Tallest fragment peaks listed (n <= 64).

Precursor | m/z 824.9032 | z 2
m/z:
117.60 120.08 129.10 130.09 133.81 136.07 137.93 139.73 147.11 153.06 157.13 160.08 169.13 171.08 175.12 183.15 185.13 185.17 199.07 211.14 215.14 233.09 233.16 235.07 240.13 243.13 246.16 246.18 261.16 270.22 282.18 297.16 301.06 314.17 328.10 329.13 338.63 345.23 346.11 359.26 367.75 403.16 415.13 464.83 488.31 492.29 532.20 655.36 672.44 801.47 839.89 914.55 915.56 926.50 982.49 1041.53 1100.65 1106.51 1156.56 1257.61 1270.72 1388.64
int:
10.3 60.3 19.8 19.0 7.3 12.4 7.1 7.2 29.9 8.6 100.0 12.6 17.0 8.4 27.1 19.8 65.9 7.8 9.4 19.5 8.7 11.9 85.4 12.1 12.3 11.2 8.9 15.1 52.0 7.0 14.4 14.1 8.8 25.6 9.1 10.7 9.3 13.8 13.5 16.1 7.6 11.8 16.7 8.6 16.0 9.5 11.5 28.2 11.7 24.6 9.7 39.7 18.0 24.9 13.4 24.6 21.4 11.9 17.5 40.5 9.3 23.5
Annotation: 175.12 -> y1 +R | 246.16 -> y2 +A | 345.23 -> y3 +V | 492.29 -> y4 +F | 655.36 -> y5 +Y | 926.50 -> y8 +TGL | 1041.53 -> y9 +D | 1156.56 -> y10 +D | 1257.61 -> y11 +T | 1388.64 -> y12 +M | 261.16 -> b2 +LF | 233.16 -> a2 | 120.08 -> imm F | 136.07 -> imm Y
Best match: LFMTDDTGLYFVAR
Certainty: secure
Formula: C76H113N17O22S
Monoisotopic mass: 1647.7967 Da
Bond coverage: 10 of 13
Source protein: Uncharacterized protein (NITMOv2_0519, A0A0K2G7Q4)
Precursor neutral mass: 1647.792 Da

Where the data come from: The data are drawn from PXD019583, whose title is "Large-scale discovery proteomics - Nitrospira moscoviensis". This one is from Nitrospira moscoviensis. Sample details: run type: fraction series; strain: M-1; genome: NZ_CP011801.1; material: cells; medium: NOB mineral salts medium with nitrite; setting: membrane bioreactor, steady state; extract: soluble protein fraction, high pH reversed-phase fractionated; fraction: high pH fraction 7. The enzyme used for digestion was trypsin. The mass spectrometer was Q Exactive.